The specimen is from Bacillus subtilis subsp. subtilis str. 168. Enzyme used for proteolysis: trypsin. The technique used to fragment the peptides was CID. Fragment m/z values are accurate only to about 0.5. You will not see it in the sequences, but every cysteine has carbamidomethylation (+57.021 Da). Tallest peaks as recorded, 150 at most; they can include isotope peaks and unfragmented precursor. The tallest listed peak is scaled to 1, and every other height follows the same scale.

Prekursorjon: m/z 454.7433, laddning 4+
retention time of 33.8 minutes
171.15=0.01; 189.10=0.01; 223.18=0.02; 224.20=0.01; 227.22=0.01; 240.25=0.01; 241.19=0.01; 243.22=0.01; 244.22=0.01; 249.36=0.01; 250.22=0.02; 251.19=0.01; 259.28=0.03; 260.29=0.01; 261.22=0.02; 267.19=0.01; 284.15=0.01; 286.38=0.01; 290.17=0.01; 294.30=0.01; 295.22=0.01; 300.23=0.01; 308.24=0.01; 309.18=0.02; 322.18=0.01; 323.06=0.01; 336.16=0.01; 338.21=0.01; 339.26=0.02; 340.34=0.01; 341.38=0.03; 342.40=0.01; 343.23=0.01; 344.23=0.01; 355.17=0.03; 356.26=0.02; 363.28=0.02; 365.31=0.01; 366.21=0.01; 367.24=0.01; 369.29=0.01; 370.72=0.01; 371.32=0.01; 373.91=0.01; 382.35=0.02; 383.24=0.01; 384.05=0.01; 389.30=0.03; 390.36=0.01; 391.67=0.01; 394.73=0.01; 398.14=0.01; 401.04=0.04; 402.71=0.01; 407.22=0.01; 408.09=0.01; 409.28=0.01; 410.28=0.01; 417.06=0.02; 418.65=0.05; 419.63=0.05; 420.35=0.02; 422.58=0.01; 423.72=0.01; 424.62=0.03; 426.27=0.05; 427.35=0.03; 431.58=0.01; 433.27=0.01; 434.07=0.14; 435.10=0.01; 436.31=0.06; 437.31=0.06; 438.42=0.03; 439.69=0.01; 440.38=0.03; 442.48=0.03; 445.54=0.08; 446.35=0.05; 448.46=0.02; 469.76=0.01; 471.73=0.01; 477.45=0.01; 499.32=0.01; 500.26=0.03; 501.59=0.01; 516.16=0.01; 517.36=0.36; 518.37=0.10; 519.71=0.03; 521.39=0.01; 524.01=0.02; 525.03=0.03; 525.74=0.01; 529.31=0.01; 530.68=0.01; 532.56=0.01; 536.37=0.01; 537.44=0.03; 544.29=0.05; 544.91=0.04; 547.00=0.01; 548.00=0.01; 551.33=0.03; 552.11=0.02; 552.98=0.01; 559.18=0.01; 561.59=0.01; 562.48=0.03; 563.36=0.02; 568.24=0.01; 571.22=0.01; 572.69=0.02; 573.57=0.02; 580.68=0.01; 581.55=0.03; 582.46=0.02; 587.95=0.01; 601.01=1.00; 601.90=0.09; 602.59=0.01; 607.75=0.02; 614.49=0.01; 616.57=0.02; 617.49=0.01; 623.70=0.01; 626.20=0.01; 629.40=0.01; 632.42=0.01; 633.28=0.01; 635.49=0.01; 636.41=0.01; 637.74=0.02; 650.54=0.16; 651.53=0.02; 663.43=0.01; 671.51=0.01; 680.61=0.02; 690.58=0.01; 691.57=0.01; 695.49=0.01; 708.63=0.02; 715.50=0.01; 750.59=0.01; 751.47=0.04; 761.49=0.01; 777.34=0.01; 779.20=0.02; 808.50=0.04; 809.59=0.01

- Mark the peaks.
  {"389.30": "y_3", "517.36": "y_4", "544.29": "b_9 2+", "650.54": "b_11 2+", "500.26": "y_4-NH3", "434.07": "b_11 3+ or b_7-H2O 2+", "601.01": "y_10 2+ or b_10 2+", "390.36": "y_3 M+1", "518.37": "y_4 M+1"}

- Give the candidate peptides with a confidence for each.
  TEDRNRISDLVQEIK
Confidence in the match: 0.85
Close rivals: something else [0.15]

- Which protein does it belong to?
  Arginine-binding extracellular protein ArtP (artP, P54535), residues 163 to 177.

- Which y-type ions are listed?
  y3 and y4.

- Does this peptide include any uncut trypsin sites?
  The enzyme failed to cut after R4 and R6, giving a count of 2.